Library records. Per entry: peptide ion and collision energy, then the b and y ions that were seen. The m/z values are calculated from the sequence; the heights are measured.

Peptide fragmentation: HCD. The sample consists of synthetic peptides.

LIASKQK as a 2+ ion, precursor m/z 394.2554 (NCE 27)
| 147.113 | 5 | y1,
| 227.175 | 17 | b2,
| 275.171 | 7 | y2,
| 281.171 | 4 | y5^2,
| 298.213 | 1 | b3,
| 337.713 | 8 | y6^2,
| 403.266 | 4 | y3,
| 490.298 | 10 | y4,
| 561.336 | 100 | y5,
| 674.420 | 15 | y6

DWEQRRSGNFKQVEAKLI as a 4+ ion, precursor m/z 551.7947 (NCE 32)
| 132.102 | 62 | y1,
| 245.186 | 33 | y2,
| 302.114 | 8 | b2,
| 336.718 | 5 | y6^2,
| 339.162 | 2 | b8^3,
| 373.281 | 14 | y3,
| 400.747 | 5 | y7^2,
| 436.212 | 5 | b6^2,
| 444.318 | 18 | y4,
| 468.897 | 5 | b11^3,
| 479.728 | 2 | b7^2,
| 511.583 | 50 | b12^3,
| 544.606 | 20 | b13^3,
| 565.260 | 36 | b9^2,
| 573.361 | 20 | y5,
| 587.620 | 6 | b14^3,
| 592.008 | 3 | y15^3,
| 611.299 | 14 | b15^3,
| 638.794 | 50 | b10^2,
| 653.998 | 61 | b16^3,
| 672.429 | 17 | y6,
| 691.692 | 39 | b17^3,
| 702.842 | 100 | b11^2,
| 766.871 | 14 | b12^2,
| 800.488 | 5 | y7,
| 816.406 | 3 | b13^2,
| 880.927 | 17 | b14^2,
| 916.445 | 20 | b15^2,
| 980.493 | 2 | b16^2

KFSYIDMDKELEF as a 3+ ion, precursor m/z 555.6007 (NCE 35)
| 166.086 | 100 | y1,
| 276.171 | 7 | b2,
| 295.129 | 1 | y2,
| 363.203 | 4 | b3,
| 526.266 | 21 | b4,
| 629.295 | 7 | b10^2,
| 639.350 | 10 | b5,
| 665.350 | 3 | y5,
| 685.837 | 2 | b11^2,
| 754.377 | 16 | b6,
| 780.377 | 6 | y6,
| 885.417 | 3 | b7,
| 911.418 | 2 | y7,
| 1000.444 | 9 | b8,
| 1026.445 | 2 | y8,
| 1128.539 | 2 | b9

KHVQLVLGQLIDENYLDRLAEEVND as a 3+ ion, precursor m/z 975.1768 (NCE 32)
| 134.045 | 6 | y1,
| 248.088 | 100 | y2,
| 266.161 | 17 | b2,
| 347.156 | 22 | y3,
| 353.224 | 4 | b6^2,
| 365.230 | 18 | b3,
| 409.766 | 7 | b7^2,
| 438.277 | 7 | b8^2,
| 476.199 | 4 | y4,
| 493.288 | 11 | b4,
| 502.306 | 48 | b9^2,
| 558.848 | 45 | b10^2,
| 605.241 | 4 | y5,
| 606.372 | 26 | b5,
| 615.390 | 11 | b11^2,
| 672.904 | 7 | b12^2,
| 705.441 | 40 | b6,
| 737.425 | 9 | b13^2,
| 794.446 | 7 | b14^2,
| 818.525 | 36 | b7,
| 875.546 | 14 | b8,
| 875.978 | 5 | b15^2,
| 945.464 | 9 | y8,
| 1003.605 | 33 | b9,
| 1060.491 | 13 | y9,
| 1068.084 | 17 | b18^2,
| 1116.689 | 21 | b10,
| 1124.626 | 11 | b19^2,
| 1160.145 | 16 | b20^2,
| 1173.575 | 8 | y10,
| 1224.666 | 25 | b21^2,
| 1229.773 | 9 | b11,
| 1289.187 | 37 | b22^2,
| 1336.638 | 5 | y11,
| 1338.721 | 9 | b23^2,
| 1450.681 | 4 | y12

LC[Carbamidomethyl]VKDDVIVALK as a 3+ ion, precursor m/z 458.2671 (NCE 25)
| 147.113 | 17 | y1,
| 215.655 | 6 | y4^2,
| 260.197 | 17 | y2,
| 272.197 | 10 | y5^2,
| 274.122 | 21 | b2,
| 308.660 | 1 | b5^2,
| 331.234 | 33 | y3,
| 366.173 | 18 | b6^2,
| 373.190 | 5 | b3,
| 379.245 | 4 | y7^2,
| 415.707 | 9 | b7^2,
| 430.302 | 83 | y4,
| 472.250 | 4 | b8^2,
| 500.806 | 12 | y9^2,
| 521.784 | 3 | b9^2,
| 543.386 | 52 | y5,
| 550.340 | 51 | y10^2,
| 557.302 | 6 | b10^2,
| 616.312 | 2 | b5,
| 630.355 | 100 | y11^2,
| 642.455 | 6 | y6,
| 731.339 | 24 | b6,
| 757.482 | 4 | y7,
| 830.408 | 61 | b7,
| 872.509 | 15 | y8,
| 943.492 | 13 | b8,
| 1000.604 | 4 | y9,
| 1113.597 | 2 | b10

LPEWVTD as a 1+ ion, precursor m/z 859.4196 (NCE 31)
| 211.144 | 31 | b2,
| 235.092 | 14 | y2,
| 340.187 | 100 | b3,
| 520.240 | 13 | y4,
| 526.266 | 87 | b4,
| 625.334 | 64 | b5,
| 726.382 | 13 | b6,
| 746.336 | 28 | y6

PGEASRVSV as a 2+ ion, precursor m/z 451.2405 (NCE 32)
| 118.086 | 2 | y1,
| 155.081 | 16 | b2,
| 205.118 | 3 | y2,
| 284.124 | 8 | b3,
| 299.651 | 4 | b6^2,
| 349.185 | 2 | b7^2,
| 355.161 | 2 | b4,
| 374.203 | 1 | y7^2,
| 392.701 | 3 | b8^2,
| 460.288 | 1 | y4,
| 547.320 | 10 | y5,
| 598.294 | 1 | b6,
| 618.357 | 26 | y6,
| 747.400 | 24 | y7,
| 784.395 | 3 | b8,
| 804.421 | 100 | y8

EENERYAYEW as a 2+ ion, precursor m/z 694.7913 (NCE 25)
| 205.097 | 65 | y1,
| 259.092 | 8 | b2,
| 334.140 | 16 | y2,
| 446.693 | 2 | b7^2,
| 497.203 | 8 | y3,
| 528.225 | 9 | b8^2,
| 592.746 | 10 | b9^2,
| 658.279 | 6 | b5,
| 731.304 | 1 | y5,
| 821.342 | 6 | b6,
| 887.405 | 5 | y6,
| 892.380 | 38 | b7,
| 1016.447 | 4 | y7,
| 1055.443 | 70 | b8,
| 1130.490 | 16 | y8,
| 1184.485 | 100 | b9

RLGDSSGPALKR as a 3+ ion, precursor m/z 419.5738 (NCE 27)
| 175.119 | 15 | y1,
| 208.653 | 2 | y3^2,
| 221.624 | 1 | b4^2,
| 244.171 | 2 | y4^2,
| 265.140 | 1 | b5^2,
| 270.192 | 2 | b2,
| 292.698 | 100 | y5^2,
| 303.214 | 15 | y2,
| 321.208 | 56 | y6^2,
| 327.214 | 3 | b3,
| 337.167 | 2 | b7^2,
| 364.724 | 13 | y7^2,
| 385.693 | 4 | b8^2,
| 408.240 | 19 | y8^2,
| 416.298 | 43 | y3,
| 421.212 | 2 | b9^2,
| 442.241 | 41 | b4,
| 487.335 | 54 | y4,
| 529.273 | 28 | b5,
| 550.807 | 5 | y11^2,
| 584.388 | 56 | y5,
| 616.305 | 22 | b6,
| 641.409 | 28 | y6,
| 673.326 | 76 | b7,
| 728.441 | 5 | y7,
| 841.416 | 6 | b9,
| 954.500 | 2 | b10

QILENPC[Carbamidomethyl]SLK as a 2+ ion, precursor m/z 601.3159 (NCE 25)
| 147.113 | 8 | y1,
| 242.150 | 33 | b2,
| 260.197 | 5 | y2,
| 302.660 | 3 | y5^2,
| 347.229 | 8 | y3,
| 355.234 | 7 | b3,
| 359.681 | 2 | y6^2,
| 424.203 | 2 | y7^2,
| 480.745 | 23 | y8^2,
| 484.277 | 3 | b4,
| 507.260 | 3 | y4,
| 537.287 | 2 | y9^2,
| 598.320 | 2 | b5,
| 604.312 | 79 | y5,
| 718.355 | 66 | y6,
| 847.398 | 56 | y7,
| 960.482 | 100 | y8

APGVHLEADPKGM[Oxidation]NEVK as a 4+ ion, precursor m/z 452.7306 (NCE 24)
| 147.113 | 2 | y1,
| 169.097 | 3 | b2,
| 246.181 | 4 | y2,
| 352.690 | 3 | b7^2,
| 411.213 | 4 | y7^2,
| 445.722 | 22 | b9^2,
| 459.739 | 100 | y8^2,
| 462.246 | 1 | b5,
| 495.245 | 1 | y13^3,
| 547.275 | 13 | y15^3,
| 552.771 | 2 | y10^2,
| 558.296 | 2 | b11^2,
| 579.626 | 22 | y16^3,
| 617.293 | 2 | y11^2,
| 693.324 | 4 | y6,
| 704.373 | 1 | b7,
| 820.409 | 3 | y15^2,
| 821.419 | 1 | y7

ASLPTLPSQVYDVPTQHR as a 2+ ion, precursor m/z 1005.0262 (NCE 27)
| 175.119 | 3 | y1,
| 470.261 | 8 | b5,
| 583.345 | 13 | b6,
| 638.337 | 38 | y5,
| 713.857 | 23 | y12^2,
| 737.405 | 18 | y6,
| 770.399 | 14 | y13^2,
| 852.432 | 7 | y7,
| 869.450 | 92 | y15^2,
| 925.992 | 13 | y16^2,
| 994.557 | 3 | b10,
| 1015.496 | 16 | y8,
| 1114.564 | 9 | y9,
| 1242.623 | 2 | y10,
| 1272.647 | 3 | b12,
| 1329.655 | 5 | y11,
| 1371.715 | 5 | b13,
| 1426.707 | 100 | y12,
| 1539.791 | 3 | y13,
| 1640.839 | 3 | y14,
| 1737.892 | 3 | y15

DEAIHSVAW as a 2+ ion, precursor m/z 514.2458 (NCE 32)
| 205.097 | 100 | y1,
| 245.077 | 36 | b2,
| 276.134 | 40 | y2,
| 316.114 | 21 | b3,
| 327.148 | 3 | b6^2,
| 429.198 | 5 | b4,
| 566.257 | 31 | b5,
| 599.294 | 9 | y5,
| 653.289 | 42 | b6,
| 712.378 | 3 | y6,
| 752.357 | 21 | b7,
| 783.415 | 9 | y7,
| 823.394 | 36 | b8

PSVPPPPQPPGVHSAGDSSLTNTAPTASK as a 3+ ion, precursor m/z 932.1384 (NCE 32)
| 147.113 | 11 | y1,
| 185.092 | 38 | b2,
| 234.145 | 13 | y2,
| 284.160 | 26 | b3,
| 305.182 | 11 | y3,
| 338.187 | 4 | y7^2,
| 381.213 | 17 | b4,
| 406.230 | 8 | y4,
| 478.266 | 6 | b5,
| 503.282 | 100 | y5,
| 574.320 | 23 | y6,
| 575.319 | 6 | b6,
| 675.367 | 11 | y7,
| 754.365 | 8 | y16^2,
| 789.410 | 23 | y8,
| 800.430 | 6 | b8,
| 822.895 | 15 | y17^2,
| 852.921 | 8 | b18^2,
| 872.429 | 8 | y18^2,
| 890.458 | 30 | y9,
| 896.437 | 4 | b19^2,
| 997.993 | 45 | y21^2,
| 1003.542 | 9 | y10,
| 1090.574 | 8 | y11,
| 1110.548 | 17 | y23^2,
| 1111.048 | 17 | b23^2,
| 1159.075 | 70 | y24^2,
| 1177.606 | 21 | y12,
| 1207.601 | 36 | y25^2,
| 1256.127 | 36 | y26^2,
| 1292.633 | 6 | y13,
| 1349.654 | 15 | y14,
| 1420.691 | 11 | y15,
| 1507.724 | 9 | y16